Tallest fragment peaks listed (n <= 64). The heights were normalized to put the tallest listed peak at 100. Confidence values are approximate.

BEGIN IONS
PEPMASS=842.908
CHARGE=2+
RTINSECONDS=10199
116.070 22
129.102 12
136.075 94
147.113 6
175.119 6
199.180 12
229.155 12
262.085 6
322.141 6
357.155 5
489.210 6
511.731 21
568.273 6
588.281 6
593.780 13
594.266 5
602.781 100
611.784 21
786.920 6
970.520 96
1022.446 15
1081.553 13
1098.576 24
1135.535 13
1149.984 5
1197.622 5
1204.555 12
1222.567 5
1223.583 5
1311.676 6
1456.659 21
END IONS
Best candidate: QSTDRGDYVISYALP
ID confidence: good
Alternatives: none close
Share of listed intensity explained: 60%
Taxon: Pseudomonas putida
Observed mass: 1683.801 Da
Fragment ions: 602.781 [b11-H2O++], 136.075 [immonium Y], 116.070 [y1], 511.731 [b9++], 1456.659 [b13], 611.784 [b11++], 1022.446 [b9], 1135.535 [b10], 229.155 [y2], 1204.555 [b11-H2O], 568.273 [b10++], 588.281 [b5], 322.141 [int. SYA], 1222.567 [b11]

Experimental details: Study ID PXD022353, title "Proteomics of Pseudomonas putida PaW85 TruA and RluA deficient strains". organism=Pseudomonas putida KT2440. Recorded for this sample: strain: PaW85 (KT2440 isogenic); material: whole cells; genotype: wild type; medium: M9 glucose + casamino acids; time: mid-log phase. Protease used: trypsin. The experiment used LTQ Orbitrap XL as its mass spectrometer.